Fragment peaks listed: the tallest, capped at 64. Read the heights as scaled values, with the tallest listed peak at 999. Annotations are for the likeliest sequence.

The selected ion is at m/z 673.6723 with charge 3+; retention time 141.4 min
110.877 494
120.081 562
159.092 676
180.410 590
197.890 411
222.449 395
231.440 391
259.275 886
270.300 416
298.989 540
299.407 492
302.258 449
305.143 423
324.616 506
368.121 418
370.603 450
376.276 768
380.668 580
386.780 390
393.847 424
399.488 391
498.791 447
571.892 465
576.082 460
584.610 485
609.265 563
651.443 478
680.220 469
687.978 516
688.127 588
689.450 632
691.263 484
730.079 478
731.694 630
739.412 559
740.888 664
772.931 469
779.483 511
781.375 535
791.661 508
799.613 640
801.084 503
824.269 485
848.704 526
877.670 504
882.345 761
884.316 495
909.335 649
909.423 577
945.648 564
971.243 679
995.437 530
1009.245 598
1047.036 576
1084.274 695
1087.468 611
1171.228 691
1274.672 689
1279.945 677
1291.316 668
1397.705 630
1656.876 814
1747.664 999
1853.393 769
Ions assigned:
  376.28 y1
  739.41 y4
  368.12 b3
  609.27 b5
  882.35 b8
  995.44 b9
  159.09 immonium W
Rank 1: DHDIQGDTLVWEAYK(tmt) (prob. 60%); alternatively something else (prob. 40%)
Observed mass: 2017.995 Da

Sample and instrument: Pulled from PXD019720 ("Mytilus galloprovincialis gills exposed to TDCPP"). The specimen is from Mytilus galloprovincialis. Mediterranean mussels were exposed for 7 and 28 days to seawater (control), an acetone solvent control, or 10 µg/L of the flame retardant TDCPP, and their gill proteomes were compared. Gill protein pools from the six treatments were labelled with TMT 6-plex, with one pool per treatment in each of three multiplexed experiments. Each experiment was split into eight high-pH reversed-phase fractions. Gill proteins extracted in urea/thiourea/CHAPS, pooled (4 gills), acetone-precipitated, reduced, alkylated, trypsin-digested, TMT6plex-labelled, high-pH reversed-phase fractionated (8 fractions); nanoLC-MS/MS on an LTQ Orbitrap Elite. Conditions of this sample: run type: fraction series; material: gills; mixed conditions: control, solvent control (acetone) and TDCPP 10 µg/L at 7 and 28 days; extract: high pH reversed-phase peptide fraction; fraction: fraction 2. The peptides come from proteins digested with trypsin. Instrument used: LTQ Orbitrap Elite.